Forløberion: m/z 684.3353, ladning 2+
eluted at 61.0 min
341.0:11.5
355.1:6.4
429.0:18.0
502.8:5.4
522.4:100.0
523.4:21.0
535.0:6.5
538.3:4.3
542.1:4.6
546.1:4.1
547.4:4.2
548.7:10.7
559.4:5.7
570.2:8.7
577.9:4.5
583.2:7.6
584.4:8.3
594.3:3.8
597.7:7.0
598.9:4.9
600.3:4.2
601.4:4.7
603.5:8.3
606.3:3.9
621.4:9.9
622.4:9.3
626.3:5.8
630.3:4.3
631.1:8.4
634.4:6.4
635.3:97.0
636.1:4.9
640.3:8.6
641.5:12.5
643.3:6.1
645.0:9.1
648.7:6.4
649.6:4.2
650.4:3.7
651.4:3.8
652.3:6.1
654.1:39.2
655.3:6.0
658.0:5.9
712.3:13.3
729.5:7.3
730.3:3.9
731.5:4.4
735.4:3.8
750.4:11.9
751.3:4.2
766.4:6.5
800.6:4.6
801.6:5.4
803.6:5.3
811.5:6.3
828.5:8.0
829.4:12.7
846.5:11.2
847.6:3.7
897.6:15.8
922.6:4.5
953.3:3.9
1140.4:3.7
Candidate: EVAK[+43.0058]M[+15.9949]EVPSYR (prob. 80%) / [+43.0058]-EVAKM[+15.9949]EVPSYR (prob. 5%) / another sequence or form (prob. 15%)
Neutral mass: 1366.656 Da
Labelled peaks (first sequence): 522.4: y4, 523.4: y4 iso1, 601.4: b5-NH3, 603.5: y5-H2O, 621.4: y5, 729.5: b6-H2O, 750.4: y6, 751.3: y6 iso1, 828.5: b7-H2O, 829.4: b7-NH3, 846.5: b7, 847.6: b7 iso1, 897.6: y7

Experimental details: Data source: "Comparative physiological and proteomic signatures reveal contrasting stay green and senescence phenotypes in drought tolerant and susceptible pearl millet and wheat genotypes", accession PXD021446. Organisms in this study: Triticum aestivum and [Pennisetum] glaucum subsp. monodii. Experimental condition: extract: total protein, SDS-PAGE pre-fractionated, in-gel tryptic digest. The proteins had been digested by trypsin. Instrument: LTQ Orbitrap Elite (fragmentation by CID). Fragment masses are of low resolution, good to about 0.5 m/z.